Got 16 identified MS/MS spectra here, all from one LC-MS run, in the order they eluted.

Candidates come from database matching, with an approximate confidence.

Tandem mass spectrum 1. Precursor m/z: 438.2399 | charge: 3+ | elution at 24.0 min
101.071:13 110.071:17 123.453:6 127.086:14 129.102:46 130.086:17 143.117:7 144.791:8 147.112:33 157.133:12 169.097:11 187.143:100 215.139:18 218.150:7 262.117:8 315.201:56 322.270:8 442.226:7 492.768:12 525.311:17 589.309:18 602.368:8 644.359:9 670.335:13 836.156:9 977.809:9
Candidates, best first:
- TLNPDKTIDPAK, probability 99%
Matched intensity: 68%
Bonds covered: 6 of 11
From protein: Putative ferredoxin-like protein YfhL (yfhL, A0A0K2GJ12)
Annotated peaks: 147.11 [y1]; 218.15 [y2]; 315.20 [y3]; 644.36 [y6]; 492.77 [y9(2+)]; 215.14 [b2]; 129.10 [y1-H2O]; 130.09 [y1-NH3]; 187.14 [a2]; 169.10 [int. PA]; 442.23 [int. PDKT]; 670.34 [int. PDKTID]

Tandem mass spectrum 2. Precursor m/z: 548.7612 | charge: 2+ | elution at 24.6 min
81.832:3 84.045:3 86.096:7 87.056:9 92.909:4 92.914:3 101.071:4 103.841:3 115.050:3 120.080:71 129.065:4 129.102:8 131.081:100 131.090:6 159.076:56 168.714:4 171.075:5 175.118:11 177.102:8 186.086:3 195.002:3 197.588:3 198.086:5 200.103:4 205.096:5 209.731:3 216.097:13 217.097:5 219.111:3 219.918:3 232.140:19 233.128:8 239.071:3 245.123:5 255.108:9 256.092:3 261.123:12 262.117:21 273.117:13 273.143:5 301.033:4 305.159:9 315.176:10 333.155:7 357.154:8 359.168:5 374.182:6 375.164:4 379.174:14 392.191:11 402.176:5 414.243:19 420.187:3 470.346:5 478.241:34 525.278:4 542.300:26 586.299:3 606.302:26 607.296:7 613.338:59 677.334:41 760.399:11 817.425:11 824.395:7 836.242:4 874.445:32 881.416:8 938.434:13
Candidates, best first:
- SAGGFAQVM[+15.9949]GR, probability 99%
Matched intensity: 81%
Bonds covered: 9 of 10
From protein: Large ribosomal subunit protein uL2 (rplB, A0A0K2GAK5)
Annotated peaks: 175.12 [y1]; 232.14 [y2]; 379.17 [y3]; 478.24 [y4]; 606.30 [y5]; 677.33 [y6]; 824.40 [y7]; 881.42 [y8]; 938.43 [y9]; 159.08 [b2]; 216.10 [b3]; 273.12 [b4]; 420.19 [b5]; 315.18 [y3-CH4SO]; 414.24 [y4-CH4SO]; 542.30 [y5-CH4SO]; 613.34 [y6-CH4SO]; 817.43 [y8-CH4SO]; 874.45 [y9-CH4SO]; 198.09 [b3-H2O]; 255.11 [b4-H2O]; 402.18 [b5-H2O]; 131.08 [a2]; 245.12 [a4]; 392.19 [a5]; 87.06 [int. GG-CO]; 115.05 [int. GG]; 129.07 [int. AG]; 177.10 [int. GF-CO]; 186.09 [int. AGG]; 200.10 [int. AQ]; 205.10 [int. GF]; 219.11 [int. FA]; 262.12 [int. GGF]; 333.16 [int. AGGF]; 84.05 [immonium Q-NH3]; 101.07 [immonium Q]; 120.08 [immonium F]

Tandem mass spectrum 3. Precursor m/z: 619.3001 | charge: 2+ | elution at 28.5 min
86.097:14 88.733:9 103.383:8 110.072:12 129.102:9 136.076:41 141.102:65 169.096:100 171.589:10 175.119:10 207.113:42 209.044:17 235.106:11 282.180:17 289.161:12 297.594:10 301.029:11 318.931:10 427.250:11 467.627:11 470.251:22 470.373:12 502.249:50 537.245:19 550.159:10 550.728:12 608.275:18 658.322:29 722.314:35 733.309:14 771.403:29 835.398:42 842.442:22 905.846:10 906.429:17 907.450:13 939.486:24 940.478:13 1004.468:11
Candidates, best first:
- YAPALNAM[+15.9949]TGGR, probability 99%
Matched intensity: 52%
Bonds covered: 8 of 11
From protein: Elongation factor G (fusA, A0A0K2GC98)
Annotated peaks: 175.12 [y1]; 289.16 [y3]; 537.25 [y5]; 608.28 [y6]; 722.31 [y7]; 835.40 [y8]; 906.43 [y9]; 502.25 [y10(2+)]; 235.11 [b2]; 658.32 [y7-CH4SO]; 771.40 [y8-CH4SO]; 842.44 [y9-CH4SO]; 470.25 [y10-CH4SO(2+)]; 207.11 [a2]; 282.18 [int. PAL]; 86.10 [immonium L/I]; 136.08 [immonium Y]

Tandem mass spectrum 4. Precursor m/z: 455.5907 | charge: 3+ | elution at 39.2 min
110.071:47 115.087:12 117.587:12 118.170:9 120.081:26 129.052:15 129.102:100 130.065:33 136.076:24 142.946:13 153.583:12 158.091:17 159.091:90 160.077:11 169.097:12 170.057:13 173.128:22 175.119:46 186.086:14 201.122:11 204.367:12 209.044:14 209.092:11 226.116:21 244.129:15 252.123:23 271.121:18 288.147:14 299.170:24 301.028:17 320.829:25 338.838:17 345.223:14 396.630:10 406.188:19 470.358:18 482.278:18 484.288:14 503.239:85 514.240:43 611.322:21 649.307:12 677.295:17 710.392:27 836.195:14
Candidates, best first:
- DKINALVEHGLR, probability 98%
Matched intensity: 24%
Bonds covered: 6 of 11
Annotated peaks: 175.12 [y1]; 345.22 [y3]; 482.28 [y4]; 611.32 [y5]; 710.39 [y6]; 244.13 [b2]; 158.09 [y1-NH3]; 226.12 [b2-H2O]; 299.17 [int. INA]; 110.07 [immonium H]

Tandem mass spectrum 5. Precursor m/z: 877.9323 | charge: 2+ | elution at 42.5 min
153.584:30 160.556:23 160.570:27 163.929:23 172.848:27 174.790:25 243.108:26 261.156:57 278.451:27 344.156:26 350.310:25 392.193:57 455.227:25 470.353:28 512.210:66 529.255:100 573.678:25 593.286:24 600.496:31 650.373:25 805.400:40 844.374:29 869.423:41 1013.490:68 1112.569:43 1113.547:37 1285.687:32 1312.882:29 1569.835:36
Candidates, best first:
- ETNQGLVHAYIHMGGK, probability 90%
Matched intensity: 53%
Bonds covered: 7 of 15
From protein: Elongation factor Ts (tsf, A0A0K2GC36)
Annotated peaks: 261.16 [y3]; 392.19 [y4]; 529.26 [y5]; 805.40 [y7]; 1013.49 [y9]; 1112.57 [y10]; 1113.55 [b10]; 512.21 [b5-H2O]; 869.42 [precursor-NH3(2+)]; 243.11 [int. NQ]; 344.16 [int. TNQ]

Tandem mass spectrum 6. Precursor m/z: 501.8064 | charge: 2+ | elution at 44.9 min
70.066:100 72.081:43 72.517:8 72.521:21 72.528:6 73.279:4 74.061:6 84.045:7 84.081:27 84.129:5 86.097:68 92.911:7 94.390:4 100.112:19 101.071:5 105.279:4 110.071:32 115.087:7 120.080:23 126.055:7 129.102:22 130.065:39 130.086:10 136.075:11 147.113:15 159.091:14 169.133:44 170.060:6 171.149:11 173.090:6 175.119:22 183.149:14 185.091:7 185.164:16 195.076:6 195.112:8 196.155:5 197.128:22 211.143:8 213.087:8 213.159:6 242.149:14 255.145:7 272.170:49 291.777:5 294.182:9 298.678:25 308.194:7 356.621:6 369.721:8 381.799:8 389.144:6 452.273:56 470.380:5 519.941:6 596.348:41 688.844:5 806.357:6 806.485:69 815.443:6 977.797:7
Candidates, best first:
- VPPLPAGVPR, probability 99%
Matched intensity: 57%
Bonds covered: 6 of 9
From protein: Chaperone protein DnaK (dnaK, A0A0K2GIK4)
Annotated peaks: 175.12 [y1]; 272.17 [y2]; 596.35 [y6]; 298.68 [y6(2+)]; 806.49 [y8]; 452.27 [y9(2+)]; 197.13 [b2]; 294.18 [b3]; 255.15 [y2-NH3]; 169.13 [a2]; 183.15 [int. PL-CO]; 195.11 [int. PP]; 211.14 [int. PL]; 308.19 [int. PPL]; 70.07 [immonium P]; 72.08 [immonium V]; 86.10 [immonium L/I]

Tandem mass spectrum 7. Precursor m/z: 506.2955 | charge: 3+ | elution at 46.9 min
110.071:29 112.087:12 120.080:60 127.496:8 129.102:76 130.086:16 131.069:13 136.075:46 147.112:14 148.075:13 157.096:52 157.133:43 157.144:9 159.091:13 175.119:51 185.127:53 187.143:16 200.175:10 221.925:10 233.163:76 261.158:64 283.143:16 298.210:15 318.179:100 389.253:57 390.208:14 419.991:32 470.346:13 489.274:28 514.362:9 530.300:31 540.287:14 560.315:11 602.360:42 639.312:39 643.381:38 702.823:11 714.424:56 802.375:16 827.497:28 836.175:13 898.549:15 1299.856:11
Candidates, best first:
- FLTAPILALTGTNGK, probability 90%
Matched intensity: 40%
Bonds covered: 6 of 14
From protein: UDP-N-acetylmuramoylalanine--D-glutamate ligase (murD, A0A0K2G7V7)
Annotated peaks: 147.11 [y1]; 318.18 [y3]; 261.16 [b2]; 530.30 [b5]; 643.38 [b6]; 827.50 [b8]; 129.10 [y1-H2O]; 130.09 [y1-NH3]; 233.16 [a2]; 298.21 [int. ILA]; 120.08 [immonium F]

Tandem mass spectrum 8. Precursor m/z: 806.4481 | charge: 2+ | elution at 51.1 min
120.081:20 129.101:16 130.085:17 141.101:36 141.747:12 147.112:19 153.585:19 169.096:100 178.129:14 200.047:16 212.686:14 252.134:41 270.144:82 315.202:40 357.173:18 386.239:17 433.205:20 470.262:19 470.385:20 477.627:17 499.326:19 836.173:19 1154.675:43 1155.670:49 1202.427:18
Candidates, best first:
- TSPATPTTAVSVLAPAK, probability 90%
Matched intensity: 54%
Bonds covered: 6 of 16
From protein: 4-diphosphocytidyl-2-C-methyl-D-erythritol kinase (ispE, A0A0K2G7X7)
Annotated peaks: 147.11 [y1]; 315.20 [y3]; 386.24 [y4]; 499.33 [y5]; 1154.68 [y12]; 357.17 [b4]; 129.10 [y1-H2O]; 130.09 [y1-NH3]; 252.13 [int. PAT-H2O]; 270.14 [int. PAT]; 470.26 [int. PTTAV]; 1155.67 [y12 isotope]

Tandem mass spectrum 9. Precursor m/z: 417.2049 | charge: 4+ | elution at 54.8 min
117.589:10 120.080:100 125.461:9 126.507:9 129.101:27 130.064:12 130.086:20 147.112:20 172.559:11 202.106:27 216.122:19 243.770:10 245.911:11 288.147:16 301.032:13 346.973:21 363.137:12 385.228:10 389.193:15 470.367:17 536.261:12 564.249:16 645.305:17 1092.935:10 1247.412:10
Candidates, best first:
- RMEFEQLDHSVFK, probability 90%
Matched intensity: 50%
Bonds covered: 3 of 12
From protein: Transcriptional regulator, NifA subfamily, Fis Family (NITMOv2_4005, A0A0K2GHP8)
Annotated peaks: 147.11 [y1]; 288.15 [b2]; 564.25 [b4]; 129.10 [y1-H2O]; 130.09 [y1-NH3]; 389.19 [a3]; 536.26 [a4]; 120.08 [immonium F]

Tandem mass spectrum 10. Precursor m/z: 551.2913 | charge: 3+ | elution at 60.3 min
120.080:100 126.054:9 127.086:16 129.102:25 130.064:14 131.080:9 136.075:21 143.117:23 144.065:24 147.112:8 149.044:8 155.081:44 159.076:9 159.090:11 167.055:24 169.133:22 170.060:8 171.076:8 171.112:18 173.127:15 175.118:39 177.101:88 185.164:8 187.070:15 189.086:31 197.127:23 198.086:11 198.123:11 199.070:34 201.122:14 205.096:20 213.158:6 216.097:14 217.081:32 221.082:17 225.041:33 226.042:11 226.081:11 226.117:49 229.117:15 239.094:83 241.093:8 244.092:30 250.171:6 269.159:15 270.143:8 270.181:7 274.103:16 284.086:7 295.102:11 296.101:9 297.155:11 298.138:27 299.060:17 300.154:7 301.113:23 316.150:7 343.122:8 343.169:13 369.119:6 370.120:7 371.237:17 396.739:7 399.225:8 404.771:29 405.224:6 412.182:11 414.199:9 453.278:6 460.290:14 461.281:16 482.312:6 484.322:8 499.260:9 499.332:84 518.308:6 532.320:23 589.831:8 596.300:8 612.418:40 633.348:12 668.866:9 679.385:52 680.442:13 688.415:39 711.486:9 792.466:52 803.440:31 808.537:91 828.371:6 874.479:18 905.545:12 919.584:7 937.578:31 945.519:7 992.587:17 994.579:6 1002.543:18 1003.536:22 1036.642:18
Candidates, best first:
- DTVASGESILFAGTKR, probability 99%
Matched intensity: 26%
Bonds covered: 11 of 15
From protein: Small ribosomal subunit protein uS2 (rpsB, A0A0K2GB56)
Annotated peaks: 175.12 [y1]; 461.28 [y4]; 532.32 [y5]; 679.39 [y6]; 792.47 [y7]; 396.74 [y7(2+)]; 905.55 [y8]; 453.28 [y8(2+)]; 992.59 [y9]; 589.83 [y11(2+)]; 633.35 [y12(2+)]; 668.87 [y13(2+)]; 217.08 [b2]; 316.15 [b3]; 199.07 [b2-H2O]; 298.14 [b3-H2O]; 189.09 [a2]; 198.09 [int. ASG-H2O]; 216.10 [int. ASG]; 274.10 [int. SGE]; 120.08 [immonium F]
Likely also present: GFNEGLVEPVLPVRK (3+), giving 147.11 [y1]; 205.10 [b2]; 499.33 [y4]; 612.42 [y5]; 711.49 [y6]; 808.54 [y7]; 937.58 [y8]; 1036.64 [y9]

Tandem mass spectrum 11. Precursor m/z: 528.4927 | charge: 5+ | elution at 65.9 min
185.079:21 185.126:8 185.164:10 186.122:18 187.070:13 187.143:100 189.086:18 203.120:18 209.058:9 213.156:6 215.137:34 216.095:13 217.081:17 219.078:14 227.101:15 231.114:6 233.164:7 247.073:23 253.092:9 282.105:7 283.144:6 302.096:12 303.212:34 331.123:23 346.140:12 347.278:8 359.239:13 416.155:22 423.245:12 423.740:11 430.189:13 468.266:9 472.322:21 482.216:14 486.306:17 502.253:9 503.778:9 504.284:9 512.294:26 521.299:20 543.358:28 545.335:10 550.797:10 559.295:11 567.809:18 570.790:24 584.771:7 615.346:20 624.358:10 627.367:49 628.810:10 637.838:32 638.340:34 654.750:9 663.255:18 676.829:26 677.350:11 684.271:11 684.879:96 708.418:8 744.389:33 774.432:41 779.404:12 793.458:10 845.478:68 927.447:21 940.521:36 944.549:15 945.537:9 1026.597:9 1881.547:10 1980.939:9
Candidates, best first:
- EIKKPELDAQLVSENVATQLEKR, probability 90%
Matched intensity: 28%
Bonds covered: 6 of 22
From protein: Small ribosomal subunit protein uS3 (rpsC, A0A0K2G9M2)
Annotated peaks: 303.21 [y2]; 545.34 [y4]; 774.43 [y6]; 845.48 [y7]; 423.25 [y7(2+)]; 944.55 [y8]; 637.84 [y11(2+)]; 779.40 [b21(3+)]; 468.27 [b8-H2O(2+)]; 503.78 [b9-H2O(2+)]; 504.28 [b9-NH3(2+)]; 567.81 [b10-H2O(2+)]; 624.36 [b11-H2O(2+)]; 215.14 [a2]; 331.12 [int. SEN]; 430.19 [int. VSEN]; 638.34 [y11(2+) isotope]

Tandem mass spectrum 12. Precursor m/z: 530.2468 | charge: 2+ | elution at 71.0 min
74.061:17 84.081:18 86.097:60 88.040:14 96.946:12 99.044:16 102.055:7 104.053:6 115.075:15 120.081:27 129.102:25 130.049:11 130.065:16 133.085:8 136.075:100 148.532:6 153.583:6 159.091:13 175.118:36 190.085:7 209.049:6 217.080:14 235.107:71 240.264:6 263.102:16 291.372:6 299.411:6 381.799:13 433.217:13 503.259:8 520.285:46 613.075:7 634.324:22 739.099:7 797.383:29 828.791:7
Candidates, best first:
- DFYNPFTR, probability 98%
Matched intensity: 55%
Bonds covered: 4 of 7
From protein: DNA topoisomerase 1 (topA, A0A0K2G8P4)
Annotated peaks: 175.12 [y1]; 520.29 [y4]; 634.32 [y5]; 797.38 [y6]; 263.10 [b2]; 503.26 [y4-NH3]; 88.04 [a1]; 235.11 [a2]; 74.06 [immonium T]; 120.08 [immonium F]; 136.08 [immonium Y]

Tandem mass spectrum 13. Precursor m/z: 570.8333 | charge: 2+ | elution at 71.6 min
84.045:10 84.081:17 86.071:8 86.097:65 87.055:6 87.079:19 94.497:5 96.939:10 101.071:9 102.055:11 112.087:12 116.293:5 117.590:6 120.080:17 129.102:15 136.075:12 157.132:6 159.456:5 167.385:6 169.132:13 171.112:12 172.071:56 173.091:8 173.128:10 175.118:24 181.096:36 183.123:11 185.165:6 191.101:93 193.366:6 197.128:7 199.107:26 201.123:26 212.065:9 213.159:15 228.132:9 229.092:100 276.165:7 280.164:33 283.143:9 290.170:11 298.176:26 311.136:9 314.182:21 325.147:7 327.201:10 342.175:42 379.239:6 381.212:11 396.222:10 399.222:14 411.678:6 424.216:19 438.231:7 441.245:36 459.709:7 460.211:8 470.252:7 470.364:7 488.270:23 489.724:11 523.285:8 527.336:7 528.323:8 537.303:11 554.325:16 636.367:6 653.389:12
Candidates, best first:
- NGGIVIVPTVTA, probability 99%
Matched intensity: 70%
Bonds covered: 8 of 11
From protein: Chaperone protein ClpB (clpB, A0A0K2GCG7)
Annotated peaks: 191.10 [y2]; 290.17 [y3]; 488.27 [y5]; 172.07 [b2]; 229.09 [b3]; 342.18 [b4]; 441.25 [b5]; 554.33 [b6]; 653.39 [b7]; 173.09 [y2-H2O]; 212.07 [b3-NH3]; 325.15 [b4-NH3]; 424.22 [b5-NH3]; 537.30 [b6-NH3]; 636.37 [b7-NH3]; 87.06 [a1]; 314.18 [a4]; 169.13 [int. VP-CO]; 171.11 [int. GI]; 173.13 [int. TV-CO]; 181.10 [int. PT-H2O]; 185.17 [int. IV-CO]; 197.13 [int. VP]; 199.11 [int. PT]; 201.12 [int. TV]; 213.16 [int. IV]; 228.13 [int. GGI]; 280.16 [int. VPT-H2O]; 298.18 [int. VPT]; 327.20 [int. GGIV]; 399.22 [int. PTVT]; 86.10 [immonium L/I]

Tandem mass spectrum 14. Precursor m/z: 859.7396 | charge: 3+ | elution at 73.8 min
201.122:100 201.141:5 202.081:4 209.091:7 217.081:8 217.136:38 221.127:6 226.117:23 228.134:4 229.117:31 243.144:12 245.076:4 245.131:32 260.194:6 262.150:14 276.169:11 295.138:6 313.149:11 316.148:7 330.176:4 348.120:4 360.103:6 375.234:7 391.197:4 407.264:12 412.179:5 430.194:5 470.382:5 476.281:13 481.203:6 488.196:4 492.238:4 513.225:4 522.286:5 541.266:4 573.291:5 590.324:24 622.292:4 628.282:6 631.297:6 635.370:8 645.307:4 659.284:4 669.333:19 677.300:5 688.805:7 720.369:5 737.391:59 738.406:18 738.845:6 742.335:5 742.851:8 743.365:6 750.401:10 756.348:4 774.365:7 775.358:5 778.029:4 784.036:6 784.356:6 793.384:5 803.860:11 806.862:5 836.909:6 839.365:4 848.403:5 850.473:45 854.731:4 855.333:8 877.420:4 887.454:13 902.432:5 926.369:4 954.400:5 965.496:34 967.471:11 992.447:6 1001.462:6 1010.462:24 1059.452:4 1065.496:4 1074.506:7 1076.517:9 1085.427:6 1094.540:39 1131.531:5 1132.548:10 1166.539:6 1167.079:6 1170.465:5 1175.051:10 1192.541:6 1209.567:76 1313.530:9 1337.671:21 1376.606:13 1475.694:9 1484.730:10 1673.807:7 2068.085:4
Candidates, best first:
- DLSNKSEMSTFKDEDIFNTISR, probability 99%
Matched intensity: 63%
Bonds covered: 18 of 21
From protein: Putative dihem cytochrome c (NITMOv2_0741, A0A0K2G990)
Annotated peaks: 262.15 [y2]; 375.23 [y3]; 476.28 [y4]; 590.32 [y5]; 737.39 [y6]; 850.47 [y7]; 965.50 [y8]; 1094.54 [y9]; 1209.57 [y10]; 1337.67 [y11]; 669.33 [y11(2+)]; 1484.73 [y12]; 793.38 [y13(2+)]; 836.91 [y14(2+)]; 902.43 [y15(2+)]; 1010.46 [y17(2+)]; 1074.51 [y18(2+)]; 1131.53 [y19(2+)]; 1175.05 [y20(2+)]; 229.12 [b2]; 316.15 [b3]; 430.19 [b4]; 774.37 [b7]; 992.45 [b9]; 742.34 [b13(2+)]; 806.86 [b14(2+)]; 573.29 [y5-NH3]; 720.37 [y6-NH3]; 1076.52 [y9-H2O]; 1192.54 [y10-NH3]; 1001.46 [y17-H2O(2+)]; 1065.50 [y18-H2O(2+)]; 1166.54 [y20-NH3(2+)]; 412.18 [b4-H2O]; 541.27 [b5-NH3]; 628.28 [b6-NH3]; 756.35 [b7-H2O]; 201.12 [a2]; 202.08 [int. SN]; 217.08 [int. SE]; 243.14 [int. NK]; 245.08 [int. DE]; 276.17 [int. FK]; 330.18 [int. SNK]; 348.12 [int. SEM]; 360.10 [int. DED]; 391.20 [int. FKD]; 488.20 [int. KDED]
Likely also present: IMVDENMHDIDFLK (2+), giving 245.13 [b2]; 260.19 [y2]; 407.26 [y3]; 522.29 [y4]; 635.37 [y5]; 750.40 [y6]; 887.45 [y7]; 1085.43 [b9]; 1376.61 [y11]

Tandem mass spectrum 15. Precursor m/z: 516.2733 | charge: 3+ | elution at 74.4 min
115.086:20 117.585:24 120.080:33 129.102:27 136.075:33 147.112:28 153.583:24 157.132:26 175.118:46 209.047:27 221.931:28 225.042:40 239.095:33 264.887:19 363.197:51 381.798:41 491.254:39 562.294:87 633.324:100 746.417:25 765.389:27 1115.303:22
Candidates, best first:
- TGLGELTELAAQSTR, probability 90%
Matched intensity: 43%
Bonds covered: 6 of 14
From protein: Uncharacterized protein (NITMOv2_3602, A0A0K2GGN5)
Annotated peaks: 175.12 [y1]; 363.20 [y3]; 491.25 [y4]; 562.29 [y5]; 633.32 [y6]; 746.42 [y7]

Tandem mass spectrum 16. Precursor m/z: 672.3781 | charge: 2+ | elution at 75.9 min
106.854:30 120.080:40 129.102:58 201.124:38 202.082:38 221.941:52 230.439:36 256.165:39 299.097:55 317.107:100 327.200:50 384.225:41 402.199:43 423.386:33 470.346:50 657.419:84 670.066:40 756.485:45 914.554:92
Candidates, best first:
- GGSDLSAVALAAALK, probability 90%
Matched intensity: 54%
Bonds covered: 5 of 14
From protein: Aspartokinase (lysC, A0A0K2GIY5)
Annotated peaks: 657.42 [y7]; 756.49 [y8]; 914.55 [y10]; 202.08 [b3]; 317.11 [b4]; 129.10 [y1-H2O]; 299.10 [b4-H2O]; 327.20 [int. ALAA]

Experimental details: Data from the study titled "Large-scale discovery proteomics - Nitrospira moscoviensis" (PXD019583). The sample was taken from Nitrospira moscoviensis. Sample conditions: run type: fraction series; strain: M-1; genome: NZ_CP011801.1; material: cells; medium: NOB mineral salts medium with nitrite; setting: membrane bioreactor, steady state; extract: soluble protein fraction, high pH reversed-phase fractionated; fraction: high pH fraction 5. Protein cleavage by trypsin. The mass spectrometer used for acquisition was Q Exactive.